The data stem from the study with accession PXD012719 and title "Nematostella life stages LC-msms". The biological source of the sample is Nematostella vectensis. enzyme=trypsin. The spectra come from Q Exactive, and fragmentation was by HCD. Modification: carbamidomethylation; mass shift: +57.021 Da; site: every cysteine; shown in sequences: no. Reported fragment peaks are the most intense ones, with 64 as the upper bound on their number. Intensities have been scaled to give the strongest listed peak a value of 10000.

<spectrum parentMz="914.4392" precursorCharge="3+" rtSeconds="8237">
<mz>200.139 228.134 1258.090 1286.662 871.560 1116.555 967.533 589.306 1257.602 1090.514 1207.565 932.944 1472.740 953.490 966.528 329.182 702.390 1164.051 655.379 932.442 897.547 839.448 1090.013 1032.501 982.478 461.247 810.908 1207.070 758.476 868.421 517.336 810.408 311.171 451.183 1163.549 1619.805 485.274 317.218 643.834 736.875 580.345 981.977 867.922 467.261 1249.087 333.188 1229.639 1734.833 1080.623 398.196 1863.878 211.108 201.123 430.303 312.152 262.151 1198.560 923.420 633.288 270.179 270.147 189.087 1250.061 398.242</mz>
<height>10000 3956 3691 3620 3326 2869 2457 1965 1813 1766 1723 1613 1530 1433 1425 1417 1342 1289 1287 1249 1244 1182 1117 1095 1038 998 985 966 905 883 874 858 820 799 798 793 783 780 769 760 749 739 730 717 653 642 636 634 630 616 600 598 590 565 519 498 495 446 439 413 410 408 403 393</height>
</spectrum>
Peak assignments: 262.15 -> y2 +SR | 333.19 -> y3 +A | 461.25 -> y4 +Q | 589.31 -> y5 +Q | 702.39 -> y6 +I | 839.45 -> y7 +H | 953.49 -> y8 +N | 1116.56 -> y9 +Y | 1229.64 -> y10 +I | 1286.66 -> y11 +G | 643.83 -> y11^2 | 1472.74 -> y12 +W | 736.88 -> y12^2 | 1619.81 -> y13 +F | 810.41 -> y13^2 | 1734.83 -> y14 +D | 867.92 -> y14^2 | 1863.88 -> y15 +E | 932.44 -> y15^2 | 981.98 -> y16^2 +V | 1032.50 -> y17^2 +T | 1090.01 -> y18^2 +D | 1163.55 -> y19^2 +F | 1207.07 -> y20^2 +S | 228.13 -> b2 +NI | 329.18 -> b3 +T | 1198.56 -> y20-NH3^2 | 211.11 -> b2-NH3 | 311.17 -> b3-H2O | 312.15 -> b3-NH3 | 200.14 -> a2 | 189.09 -> internal-TS | 201.12 -> internal-TV | 451.18 -> internal-TSFD | 810.91 -> y13^2 isotope | 868.42 -> y14^2 isotope | 932.94 -> y15^2 isotope | 982.48 -> y16^2 isotope | 1090.51 -> y18^2 isotope | 1164.05 -> y19^2 isotope | 1207.57 -> y20^2 isotope
Proposed sequence: NITSFDTVEDFWGIYNHIQQASR (confidence 0.99)
Modifications: none
Intensity explained: 69%
Cleavages seen: 20 of 22
From protein: EIF-4F 25 kDa subunit (NEMVEDRAFT_v1g196099, A7REQ6)
Protein's organism: Nematostella vectensis
Observed mass: 2740.296 Da
Residues whose order the peaks leave open: N1-I2, S22-R23